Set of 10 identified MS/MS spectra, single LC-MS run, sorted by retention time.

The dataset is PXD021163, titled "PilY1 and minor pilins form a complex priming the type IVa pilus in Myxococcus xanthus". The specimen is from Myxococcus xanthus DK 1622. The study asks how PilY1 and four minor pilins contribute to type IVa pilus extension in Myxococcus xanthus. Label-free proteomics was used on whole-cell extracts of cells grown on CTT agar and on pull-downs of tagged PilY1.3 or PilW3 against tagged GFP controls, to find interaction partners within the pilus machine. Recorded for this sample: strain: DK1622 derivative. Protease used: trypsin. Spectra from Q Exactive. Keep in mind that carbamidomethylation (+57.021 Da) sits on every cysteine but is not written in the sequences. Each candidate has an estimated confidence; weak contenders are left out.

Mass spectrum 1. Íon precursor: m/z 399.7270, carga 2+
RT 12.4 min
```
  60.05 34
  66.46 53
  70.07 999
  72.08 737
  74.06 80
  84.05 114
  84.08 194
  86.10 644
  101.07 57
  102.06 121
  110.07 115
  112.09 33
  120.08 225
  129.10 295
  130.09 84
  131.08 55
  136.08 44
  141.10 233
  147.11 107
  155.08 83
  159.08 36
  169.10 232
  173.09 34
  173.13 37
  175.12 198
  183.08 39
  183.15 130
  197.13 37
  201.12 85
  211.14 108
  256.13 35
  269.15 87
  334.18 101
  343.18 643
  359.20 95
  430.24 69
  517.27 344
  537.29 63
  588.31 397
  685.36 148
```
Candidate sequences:
1. LPASAPSR	0.99
Monoisotopic mass: 797.4396 Da; Taxon: Myxococcus xanthus
Peak assignments: 60.05 imm. S | 70.07 imm. P | 86.10 imm. L/I | 112.09 imm. R-NH3 | 131.08 AS-CO internal | 141.10 PA-CO internal | 159.08 AS internal | 169.10 PA internal | 175.12 y1+ | 183.15 a2+ | 211.14 b2+ | 256.13 PAS internal | 334.18 y7-H2O++ | 343.18 y7++ | 359.20 y3+ | 430.24 y4+ | 517.27 y5+ | 588.31 y6+ | 685.36 y7+

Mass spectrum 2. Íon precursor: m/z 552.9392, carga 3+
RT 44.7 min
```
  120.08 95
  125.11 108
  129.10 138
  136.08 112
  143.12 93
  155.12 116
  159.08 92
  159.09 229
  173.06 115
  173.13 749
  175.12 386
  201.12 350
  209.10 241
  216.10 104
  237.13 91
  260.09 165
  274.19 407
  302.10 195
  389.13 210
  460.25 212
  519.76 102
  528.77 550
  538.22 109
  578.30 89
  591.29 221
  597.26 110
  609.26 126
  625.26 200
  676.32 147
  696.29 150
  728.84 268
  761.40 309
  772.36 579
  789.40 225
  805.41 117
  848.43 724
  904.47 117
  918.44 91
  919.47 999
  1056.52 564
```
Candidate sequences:
1. LSGDEVHASGLMGEVR	0.99
Monoisotopic mass: 1655.7937 Da; Taxon: Myxococcus xanthus
Peak assignments: 159.08 AS internal | 173.06 GD internal | 173.13 a2+ | 175.12 y1+ | 201.12 b2+ | 209.10 HA internal | 237.13 VH internal | 260.09 SGD internal | 274.19 y2+ | 302.10 GDE internal | 389.13 SGDE internal | 460.25 y4+ | 519.76 y10-H2O++ | 528.77 y10++ | 578.30 y11++ | 591.29 y5+ | 728.84 y14++ | 761.40 y7+ | 772.36 y15++ | 848.43 y8+ | 919.47 y9+ | 1056.52 y10+

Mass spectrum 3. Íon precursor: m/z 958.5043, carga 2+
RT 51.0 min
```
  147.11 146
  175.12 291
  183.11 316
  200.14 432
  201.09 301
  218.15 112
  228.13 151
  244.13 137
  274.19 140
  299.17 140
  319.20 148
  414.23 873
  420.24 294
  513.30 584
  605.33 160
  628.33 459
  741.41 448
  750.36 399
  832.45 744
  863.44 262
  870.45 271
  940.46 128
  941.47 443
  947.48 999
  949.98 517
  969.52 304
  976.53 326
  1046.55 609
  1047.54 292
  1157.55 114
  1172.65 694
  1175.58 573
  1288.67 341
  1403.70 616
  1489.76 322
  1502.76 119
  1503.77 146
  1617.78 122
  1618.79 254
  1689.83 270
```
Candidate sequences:
1. GLKDVDIEVDGGINATTAK	0.99
Monoisotopic mass: 1914.9898 Da; Taxon: Myxococcus xanthus
Peak assignments: 147.11 y1+ | 200.14 y2-H2O+ | 218.15 y2+ | 228.13 IN internal | 244.13 KD internal | 299.17 INA internal | 319.20 y3+ | 414.23 b4+ | 420.24 y4+ | 513.30 b5+ | 605.33 y6+ | 628.33 b6+ | 741.41 b7+ | 832.45 y9+ | 870.45 b8+ | 947.48 y10+ | 949.98 prec-NH3++ | 969.52 b9+ | 1046.55 y11+ | 1175.58 y12+ | 1288.67 y13+ | 1403.70 y14+ | 1502.76 y15+ | 1503.77 y15+ iso1 | 1617.78 y16+

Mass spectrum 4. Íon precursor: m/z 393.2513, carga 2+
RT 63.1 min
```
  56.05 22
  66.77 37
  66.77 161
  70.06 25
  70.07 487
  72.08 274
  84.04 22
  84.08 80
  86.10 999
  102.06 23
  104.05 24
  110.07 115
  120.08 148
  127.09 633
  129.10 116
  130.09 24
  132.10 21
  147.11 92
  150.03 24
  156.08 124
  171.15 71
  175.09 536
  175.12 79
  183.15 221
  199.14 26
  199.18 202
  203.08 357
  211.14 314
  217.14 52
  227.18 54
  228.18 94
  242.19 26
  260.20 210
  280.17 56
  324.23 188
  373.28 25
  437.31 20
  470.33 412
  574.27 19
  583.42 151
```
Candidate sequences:
1. AMIPLLK	0.99
Monoisotopic mass: 784.4881 Da; Taxon: Myxococcus xanthus
Peak assignments: 70.07 imm. P | 84.08 imm. K-NH3 | 86.10 imm. L/I | 104.05 imm. M | 129.10 y1-H2O+ | 130.09 y1-NH3+ | 147.11 y1+ | 175.09 a2+ | 183.15 IP-CO internal | 199.18 LL-CO internal | 203.08 b2+ | 211.14 IP internal | 227.18 LL internal | 242.19 y2-H2O+ | 260.20 y2+ | 324.23 IPL internal | 373.28 y3+ | 437.31 IPLL internal | 470.33 y4+ | 583.42 y5+

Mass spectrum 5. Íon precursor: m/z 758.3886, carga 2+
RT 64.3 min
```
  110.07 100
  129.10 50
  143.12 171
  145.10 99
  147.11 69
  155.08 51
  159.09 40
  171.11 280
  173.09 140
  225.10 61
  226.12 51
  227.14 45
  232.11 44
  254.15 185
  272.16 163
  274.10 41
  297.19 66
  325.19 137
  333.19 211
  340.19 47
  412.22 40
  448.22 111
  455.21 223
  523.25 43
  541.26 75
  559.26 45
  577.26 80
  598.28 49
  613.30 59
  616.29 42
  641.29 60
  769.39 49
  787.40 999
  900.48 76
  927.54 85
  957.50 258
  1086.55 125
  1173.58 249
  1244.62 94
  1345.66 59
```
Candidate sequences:
1. VATASEGIPLEDWK	0.99
Monoisotopic mass: 1514.7617 Da; Taxon: Myxococcus xanthus
Peak assignments: 129.10 y1-H2O+ | 143.12 a2+ | 145.10 AT-CO internal | 147.11 y1+ | 155.08 AT-H2O internal | 159.09 imm. W | 171.11 b2+ | 173.09 AT internal | 254.15 b3-H2O+ | 272.16 b3+ | 274.10 SEG internal | 325.19 b4-H2O+ | 333.19 y2+ | 340.19 PLE internal | 412.22 b5-H2O+ | 448.22 y3+ | 455.21 PLED internal | 541.26 b6-H2O+ | 577.26 y4+ | 598.28 b7-H2O+ | 616.29 b7+ | 641.29 PLEDW internal | 769.39 y6-H2O+ | 787.40 y6+ | 900.48 y7+ | 957.50 y8+ | 1086.55 y9+ | 1173.58 y10+ | 1244.62 y11+ | 1345.66 y12+

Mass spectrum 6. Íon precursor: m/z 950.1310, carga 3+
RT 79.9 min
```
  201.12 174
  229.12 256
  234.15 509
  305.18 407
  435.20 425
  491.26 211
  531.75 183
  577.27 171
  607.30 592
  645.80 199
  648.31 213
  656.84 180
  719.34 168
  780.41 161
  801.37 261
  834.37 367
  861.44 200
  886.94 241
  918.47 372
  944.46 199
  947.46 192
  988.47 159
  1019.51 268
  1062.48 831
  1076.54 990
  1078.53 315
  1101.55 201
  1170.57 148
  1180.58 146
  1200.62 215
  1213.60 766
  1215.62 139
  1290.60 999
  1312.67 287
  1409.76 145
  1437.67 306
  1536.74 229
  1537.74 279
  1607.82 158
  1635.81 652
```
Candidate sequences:
1. RYDAAAGELDIDFVVHGTGPATTWASK	0.99
Monoisotopic mass: 2847.3828 Da; Taxon: Myxococcus xanthus
Peak assignments: 201.12 LD-CO internal | 229.12 LD internal | 234.15 y2+ | 305.18 y3+ | 435.20 b3+ | 491.26 y4+ | 531.75 b10++ | 577.27 b5+ | 607.30 y12++ | 645.80 b12++ | 648.31 b6+ | 656.84 y13++ | 719.34 b13++ | 834.37 b8+ | 861.44 y8+ | 886.94 b16++ | 918.47 y9+ | 944.46 prec-NH3+++ | 947.46 b9+ | 1019.51 y10+ | 1062.48 b10+ | 1076.54 y11+ | 1078.53 b21++ | 1170.57 b23-H2O++ | 1213.60 y12+ | 1290.60 b12+ | 1312.67 y13+ | 1437.67 b13+ | 1536.74 b14+ | 1537.74 b14+ iso1 | 1635.81 b15+

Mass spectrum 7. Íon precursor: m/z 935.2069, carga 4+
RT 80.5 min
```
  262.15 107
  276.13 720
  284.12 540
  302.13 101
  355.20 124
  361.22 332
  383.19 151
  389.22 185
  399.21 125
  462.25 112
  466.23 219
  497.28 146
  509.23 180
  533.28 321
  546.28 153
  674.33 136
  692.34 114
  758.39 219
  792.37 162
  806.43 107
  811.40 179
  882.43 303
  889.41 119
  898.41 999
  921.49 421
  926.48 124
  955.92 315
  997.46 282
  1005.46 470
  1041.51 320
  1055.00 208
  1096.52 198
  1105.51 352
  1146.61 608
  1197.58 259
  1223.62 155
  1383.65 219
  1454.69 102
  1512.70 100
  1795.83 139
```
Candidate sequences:
1. AFGLPGGHLAPGAPADVTVVDPDAEWTVDAHQFHSR	0.99
Monoisotopic mass: 3736.8023 Da; Taxon: Myxococcus xanthus
Peak assignments: 262.15 y2+ | 276.13 b3+ | 284.12 PAD internal | 361.22 a4+ | 383.19 PADV internal | 389.22 b4+ | 399.21 y3+ | 462.25 PGGHL internal | 509.23 PGAPAD internal | 533.28 PGGHLA internal | 546.28 y4+ | 674.33 y5+ | 692.34 y11++ | 792.37 y13++ | 811.40 y6+ | 882.43 y7+ | 889.41 y15-H2O++ | 898.41 y15++ | 921.49 b10+ | 955.92 y16++ | 997.46 y8+ | 1005.46 y17++ | 1055.00 y18++ | 1096.52 y9+ | 1105.51 y19++ | 1146.61 b13+ | 1197.58 y10+ | 1383.65 y11+ | 1512.70 y12+ | 1795.83 y15+

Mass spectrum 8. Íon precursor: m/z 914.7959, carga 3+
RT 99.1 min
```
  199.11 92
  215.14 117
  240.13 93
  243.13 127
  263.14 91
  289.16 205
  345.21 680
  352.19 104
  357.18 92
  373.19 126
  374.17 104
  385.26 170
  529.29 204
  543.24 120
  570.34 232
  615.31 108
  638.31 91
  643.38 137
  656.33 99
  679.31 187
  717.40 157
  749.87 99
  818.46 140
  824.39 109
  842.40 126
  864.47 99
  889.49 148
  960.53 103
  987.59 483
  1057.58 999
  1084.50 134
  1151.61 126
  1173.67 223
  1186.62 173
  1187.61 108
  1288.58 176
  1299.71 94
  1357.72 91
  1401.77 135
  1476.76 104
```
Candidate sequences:
1. GQLDGTGAEPFQLELEPAATFGQPLR	0.90
Monoisotopic mass: 2741.3661 Da; Taxon: Myxococcus xanthus
Peak assignments: 240.13 PAA internal | 357.18 QLD internal | 373.19 PFQ internal | 385.26 y3+ | 529.29 y10++ | 570.34 y5+ | 717.40 y6+ | 818.46 y7+ | 889.49 y8+ | 960.53 y9+ | 1057.58 y10+ | 1186.62 y11+ | 1299.71 y12+

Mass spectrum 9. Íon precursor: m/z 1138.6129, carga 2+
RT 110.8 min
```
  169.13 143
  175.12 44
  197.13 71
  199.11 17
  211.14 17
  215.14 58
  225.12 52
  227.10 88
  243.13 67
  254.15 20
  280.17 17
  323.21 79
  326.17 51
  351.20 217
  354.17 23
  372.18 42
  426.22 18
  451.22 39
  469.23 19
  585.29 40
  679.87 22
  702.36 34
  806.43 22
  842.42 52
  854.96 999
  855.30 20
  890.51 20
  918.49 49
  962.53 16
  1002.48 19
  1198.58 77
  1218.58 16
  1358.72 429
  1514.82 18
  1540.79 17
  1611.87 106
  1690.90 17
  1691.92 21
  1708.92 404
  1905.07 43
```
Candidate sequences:
1. ELEPVPPGVPGELFIGGWGVAR	0.90
Monoisotopic mass: 2275.2001 Da; Taxon: Myxococcus xanthus
Peak assignments: 169.13 PV-CO internal | 175.12 y1+ | 197.13 PV internal | 199.11 EP-CO internal | 215.14 a2+ | 225.12 b2-H2O+ | 227.10 EP internal | 243.13 b2+ | 254.15 PGV internal | 326.17 EPV internal | 351.20 VPPG internal | 354.17 b3-H2O+ | 372.18 b3+ | 451.22 b4-H2O+ | 469.23 b4+ | 679.87 y13++ | 702.36 y7+ | 806.43 y16++ | 854.96 y17++ | 918.49 b9+ | 962.53 y9+ | 1358.72 y13+ | 1514.82 y15+ | 1611.87 y16+ | 1690.90 y17-H2O+ | 1691.92 y17-NH3+ | 1708.92 y17+

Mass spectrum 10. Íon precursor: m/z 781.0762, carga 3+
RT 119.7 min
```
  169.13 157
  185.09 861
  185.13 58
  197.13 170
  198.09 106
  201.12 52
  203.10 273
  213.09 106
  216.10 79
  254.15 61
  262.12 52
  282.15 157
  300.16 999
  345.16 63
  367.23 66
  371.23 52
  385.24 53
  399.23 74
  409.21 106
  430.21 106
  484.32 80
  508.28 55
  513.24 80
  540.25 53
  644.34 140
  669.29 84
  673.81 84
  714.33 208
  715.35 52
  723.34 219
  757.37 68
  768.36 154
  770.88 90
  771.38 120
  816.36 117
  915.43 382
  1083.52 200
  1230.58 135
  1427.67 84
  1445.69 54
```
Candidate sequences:
1. VPPDVMEFPAFNTLALSLVPSP	0.99
Monoisotopic mass: 2340.2076 Da; Taxon: Myxococcus xanthus
Peak assignments: 169.13 a2+ | 185.09 y2-H2O+ | 185.13 LA internal | 197.13 b2+ | 198.09 NT-H2O internal | 201.12 LS internal | 203.10 y2+ | 213.09 PD internal | 216.10 NT internal | 262.12 FN internal | 282.15 y3-H2O+ | 300.16 y3+ | 385.24 LALS internal | 399.23 y4+ | 409.21 b4+ | 430.21 PAFN internal | 508.28 b5+ | 540.25 PPDVM internal | 644.34 PAFNTL internal | 669.29 PPDVME internal | 768.36 b7+ | 915.43 b8+ | 1083.52 b10+ | 1230.58 b11+ | 1427.67 b13-H2O+ | 1445.69 b13+